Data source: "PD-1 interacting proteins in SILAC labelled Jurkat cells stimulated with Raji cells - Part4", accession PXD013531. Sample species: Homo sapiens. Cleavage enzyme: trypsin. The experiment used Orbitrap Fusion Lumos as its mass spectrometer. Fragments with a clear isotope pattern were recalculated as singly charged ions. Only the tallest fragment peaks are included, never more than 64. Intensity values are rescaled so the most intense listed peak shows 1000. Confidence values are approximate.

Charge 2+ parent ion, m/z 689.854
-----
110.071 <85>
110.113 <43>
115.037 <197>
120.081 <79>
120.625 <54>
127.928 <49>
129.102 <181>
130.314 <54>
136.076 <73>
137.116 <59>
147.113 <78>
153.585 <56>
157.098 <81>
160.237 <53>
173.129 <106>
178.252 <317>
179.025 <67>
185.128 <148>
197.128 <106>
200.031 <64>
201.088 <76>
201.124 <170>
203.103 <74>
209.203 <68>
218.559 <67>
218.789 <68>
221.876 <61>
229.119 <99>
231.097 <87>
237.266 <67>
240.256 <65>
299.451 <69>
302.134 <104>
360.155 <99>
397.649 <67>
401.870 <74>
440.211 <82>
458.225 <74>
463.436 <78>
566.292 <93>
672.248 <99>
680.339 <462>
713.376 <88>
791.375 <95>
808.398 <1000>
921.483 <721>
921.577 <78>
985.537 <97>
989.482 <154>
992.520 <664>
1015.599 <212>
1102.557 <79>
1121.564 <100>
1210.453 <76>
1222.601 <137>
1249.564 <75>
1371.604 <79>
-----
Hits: {"GVTEAIQNFSFR[+10.0083]": "firm"}
Molecular formula: C55[13C]6H93N13[15N]4O19 | Share of listed intensity explained: 58% | Cleavages seen: 8 of 11 | Protein: CLIP-associating protein 2 (CLASP2, O75122) | Species: Homo sapiens | Order not fixed by the main ion series: G1-V2, F9-F11
Annotated peaks: 120.08: immonium F, 129.10: a2, 157.10: b2, 173.13: int VT-28, 185.13: y1, 201.09: int EA, 201.12: int VT, 203.10: int TE-28, 231.10: int TE, 302.13: int TEA, 440.21: b5-18, 458.23: b5, 566.29: y4, 680.34: y5, 791.38: y6-17, 808.40: y6, 921.48: y7, 992.52: y8, 1121.56: y9, 1222.60: y10